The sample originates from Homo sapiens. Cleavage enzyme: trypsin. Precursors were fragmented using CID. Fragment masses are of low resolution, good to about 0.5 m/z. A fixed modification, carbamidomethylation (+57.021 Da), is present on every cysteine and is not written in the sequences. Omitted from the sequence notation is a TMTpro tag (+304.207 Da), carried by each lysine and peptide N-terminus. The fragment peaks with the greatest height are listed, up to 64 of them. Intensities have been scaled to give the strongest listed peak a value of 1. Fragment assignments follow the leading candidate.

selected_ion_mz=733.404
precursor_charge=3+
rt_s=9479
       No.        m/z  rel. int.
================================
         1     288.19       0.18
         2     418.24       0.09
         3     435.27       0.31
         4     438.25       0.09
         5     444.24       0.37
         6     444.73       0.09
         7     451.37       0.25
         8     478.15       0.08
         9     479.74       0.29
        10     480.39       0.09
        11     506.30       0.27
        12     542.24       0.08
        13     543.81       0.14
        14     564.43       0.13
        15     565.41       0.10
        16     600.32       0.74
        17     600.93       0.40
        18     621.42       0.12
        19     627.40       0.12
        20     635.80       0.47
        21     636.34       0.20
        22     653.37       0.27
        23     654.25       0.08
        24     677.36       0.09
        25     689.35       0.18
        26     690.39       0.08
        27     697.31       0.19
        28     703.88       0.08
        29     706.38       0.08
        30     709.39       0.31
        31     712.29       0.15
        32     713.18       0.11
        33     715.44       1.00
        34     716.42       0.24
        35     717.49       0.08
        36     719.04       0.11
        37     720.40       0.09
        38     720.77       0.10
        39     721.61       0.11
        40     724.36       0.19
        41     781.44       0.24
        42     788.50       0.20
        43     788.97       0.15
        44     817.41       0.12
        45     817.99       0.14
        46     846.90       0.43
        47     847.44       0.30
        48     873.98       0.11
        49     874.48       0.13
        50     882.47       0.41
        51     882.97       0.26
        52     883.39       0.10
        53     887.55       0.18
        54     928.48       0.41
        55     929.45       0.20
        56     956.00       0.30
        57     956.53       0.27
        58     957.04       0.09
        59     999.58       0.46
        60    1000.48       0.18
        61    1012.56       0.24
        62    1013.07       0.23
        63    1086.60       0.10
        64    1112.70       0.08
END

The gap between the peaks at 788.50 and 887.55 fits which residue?
The distance between the peaks is 99.05, which fits the residue mass of valine (V), 99.07.

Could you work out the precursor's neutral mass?
The calculation (m/z − 1.00728) × 3 returns 2197.190 Da.

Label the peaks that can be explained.
* 600.32 = b9++
* 635.80 = b10++
* 999.58 = y8+
* 846.90 = b13++
* 928.48 = y7+
* 882.47 = b14++
* 444.24 = b6++
* 709.39 = b11++
* 435.27 = y3+
* 956.00 = b15++
* 653.37 = y5+
* 506.30 = y4+
* 1012.56 = b16++
* 781.44 = y6+
* 929.45 = y7+ isotope
* 788.50 = b5+
* 1000.48 = y8+ isotope
* 288.19 = y2+
* 887.55 = b6+
* 543.81 = b8++
* 1086.60 = b8+
* 418.24 = b1+ or y3-NH3+
* 654.25 = y5+ isotope
* 1112.70 = y9+

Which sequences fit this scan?
- LSPDAVAQLAFQM[+15.9949]AFLR (99%)